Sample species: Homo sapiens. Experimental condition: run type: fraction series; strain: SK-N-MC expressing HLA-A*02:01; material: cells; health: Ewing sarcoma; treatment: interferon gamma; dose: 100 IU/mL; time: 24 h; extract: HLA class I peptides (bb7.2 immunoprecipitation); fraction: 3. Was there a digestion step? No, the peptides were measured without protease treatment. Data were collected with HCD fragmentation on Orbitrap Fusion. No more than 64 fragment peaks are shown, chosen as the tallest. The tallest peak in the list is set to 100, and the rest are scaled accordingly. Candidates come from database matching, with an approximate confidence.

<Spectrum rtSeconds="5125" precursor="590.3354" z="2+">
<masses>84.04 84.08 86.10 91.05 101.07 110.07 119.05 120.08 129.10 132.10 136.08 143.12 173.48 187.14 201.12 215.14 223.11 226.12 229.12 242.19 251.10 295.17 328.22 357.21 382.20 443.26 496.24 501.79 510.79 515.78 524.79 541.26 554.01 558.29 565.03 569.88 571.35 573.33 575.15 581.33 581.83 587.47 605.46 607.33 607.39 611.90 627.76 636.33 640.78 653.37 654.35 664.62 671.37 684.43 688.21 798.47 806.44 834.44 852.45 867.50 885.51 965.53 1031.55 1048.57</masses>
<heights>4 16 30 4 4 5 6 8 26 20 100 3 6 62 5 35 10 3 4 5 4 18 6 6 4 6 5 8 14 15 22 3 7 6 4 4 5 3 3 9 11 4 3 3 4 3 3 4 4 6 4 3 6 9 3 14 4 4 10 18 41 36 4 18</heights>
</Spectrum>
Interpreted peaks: 132.10 y1; 295.17 y2; 382.20 y3; 496.24 y4; 852.45 y7; 965.53 y8; 215.14 b2; 328.22 b3; 571.35 b5; 684.43 b6; 798.47 b7; 885.51 b8; 443.26 b8 2+; 1048.57 b9; 524.79 b9 2+; 834.44 y7-H2O; 867.50 b8-H2O; 1031.55 b9-NH3; 515.78 b9-H2O 2+; 187.14 a2; 581.33 parent-H2O 2+; 581.83 parent-NH3 2+; 201.12 internal DL-CO; 223.11 internal SY-CO; 229.12 internal DL; 242.19 internal LK; 251.10 internal SY; 357.21 internal LKD; 84.08 immonium K-NH3; 86.10 immonium L/I; 136.08 immonium Y
Candidate sequences:
1) TLLKDLNSYL | 0.99
Calculated mass: 1178.6547 Da | Error: +1.3 ppm | Matched intensity: 76% | Backbone bonds with an ion: 7 of 9 | Protein match: Eukaryotic translation elongation factor 1 epsilon-1 (EEF1E1, O43324) | Organism: Homo sapiens | Order taken from the database: T1-L2, K4-D5